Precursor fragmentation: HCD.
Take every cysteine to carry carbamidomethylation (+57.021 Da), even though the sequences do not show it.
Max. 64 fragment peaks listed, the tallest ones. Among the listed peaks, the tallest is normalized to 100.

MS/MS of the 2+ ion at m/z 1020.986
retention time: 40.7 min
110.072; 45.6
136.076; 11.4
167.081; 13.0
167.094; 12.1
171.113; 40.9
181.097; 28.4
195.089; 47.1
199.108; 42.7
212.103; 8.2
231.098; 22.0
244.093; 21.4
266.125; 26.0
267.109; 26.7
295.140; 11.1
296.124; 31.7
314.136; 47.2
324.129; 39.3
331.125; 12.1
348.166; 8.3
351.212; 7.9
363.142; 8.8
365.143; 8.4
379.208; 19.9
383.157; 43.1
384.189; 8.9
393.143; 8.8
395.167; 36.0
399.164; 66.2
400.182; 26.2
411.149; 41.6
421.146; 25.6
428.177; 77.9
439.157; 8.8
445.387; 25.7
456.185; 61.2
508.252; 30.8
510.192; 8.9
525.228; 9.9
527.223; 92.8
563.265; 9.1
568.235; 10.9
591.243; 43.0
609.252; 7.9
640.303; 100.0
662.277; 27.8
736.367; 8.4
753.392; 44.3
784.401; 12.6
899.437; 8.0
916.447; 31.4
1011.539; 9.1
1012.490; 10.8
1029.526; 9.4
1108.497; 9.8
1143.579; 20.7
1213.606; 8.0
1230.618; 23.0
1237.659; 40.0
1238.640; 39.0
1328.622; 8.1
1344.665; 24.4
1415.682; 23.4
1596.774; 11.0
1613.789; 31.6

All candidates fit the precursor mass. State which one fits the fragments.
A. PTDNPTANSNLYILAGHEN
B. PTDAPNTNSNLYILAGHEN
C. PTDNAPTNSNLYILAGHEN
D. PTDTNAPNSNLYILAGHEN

Which one? A, PTDNPTANSNLYILAGHEN. Matched b and y ion counts: 16 for A, 12 for B, 14 for C and 12 for D.

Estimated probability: 99%
Marked peaks: 110.07 imm. H; 136.08 imm. Y; 167.09 internal GH-28; 171.11 a2; 181.10 b2-18; 195.09 internal GH; 199.11 b2; 212.10 internal NP; 244.09 y2-18; 266.13 internal AGH; 267.11 internal HE; 296.12 b3-18; 314.14 b3; 324.13 internal GHE; 331.13 internal TDN; 379.21 internal LAGH; 384.19 internal NPTA; 395.17 internal AGHE; 399.16 y3; 400.18 a4; 411.15 b4-17; 428.18 b4; 439.16 y4-17; 456.19 y4; 510.19 y5-17; 525.23 b5; 527.22 y5; 609.25 b6-17; 640.30 y6; 736.37 y7-17; 753.39 y7; 899.44 y8-17; 916.45 y8; 1011.54 y9-18; 1012.49 p-17^2; 1029.53 y9; 1108.50 b11-17; 1143.58 y10; 1213.61 y11-17; 1230.62 y11; 1344.67 y12; 1415.68 y13; 1596.77 y15-17; 1613.79 y15